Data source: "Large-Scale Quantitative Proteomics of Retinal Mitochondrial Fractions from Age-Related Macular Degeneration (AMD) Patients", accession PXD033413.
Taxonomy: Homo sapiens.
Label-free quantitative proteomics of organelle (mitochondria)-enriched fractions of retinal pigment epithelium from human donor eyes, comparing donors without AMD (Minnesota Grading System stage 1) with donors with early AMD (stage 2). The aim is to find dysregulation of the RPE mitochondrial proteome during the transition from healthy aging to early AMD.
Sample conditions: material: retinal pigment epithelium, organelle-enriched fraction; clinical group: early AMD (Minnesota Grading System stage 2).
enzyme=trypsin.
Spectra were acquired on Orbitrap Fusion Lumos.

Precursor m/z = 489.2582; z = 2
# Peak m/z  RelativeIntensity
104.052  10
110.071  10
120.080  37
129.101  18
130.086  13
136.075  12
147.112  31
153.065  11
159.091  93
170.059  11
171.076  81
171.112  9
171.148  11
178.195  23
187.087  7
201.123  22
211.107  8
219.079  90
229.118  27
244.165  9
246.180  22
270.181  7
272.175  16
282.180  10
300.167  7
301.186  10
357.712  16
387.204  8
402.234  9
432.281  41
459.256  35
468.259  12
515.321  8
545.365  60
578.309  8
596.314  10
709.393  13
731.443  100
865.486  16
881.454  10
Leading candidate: DMWLSVVK
Est. probability: 0.99
Mods: none
Molecular formula: C45H72N10O12S
Theoretical neutral mass: 976.5052 Da
Precursor mass error: -3.4 ppm
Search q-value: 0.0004
Protein: Monoacylglycerol lipase ABHD6 (ABHD6, Q9BV23)
Residues: 85-92
Organism: Homo sapiens
Observed mass: 976.502 Da
Residues the ladder does not order: D1-M2, S5-V6
What each peak is: y6+ (731.443), imm W (159.091), a2+ (219.079), y5+ (545.365), y4+ (432.281), y1+ (147.112), internal LS (201.123), y2+ (246.180), y1-H2O+ (129.101), y6-NH3++ (357.712), y1-NH3+ (130.086), imm M (104.052), internal WLS (387.204)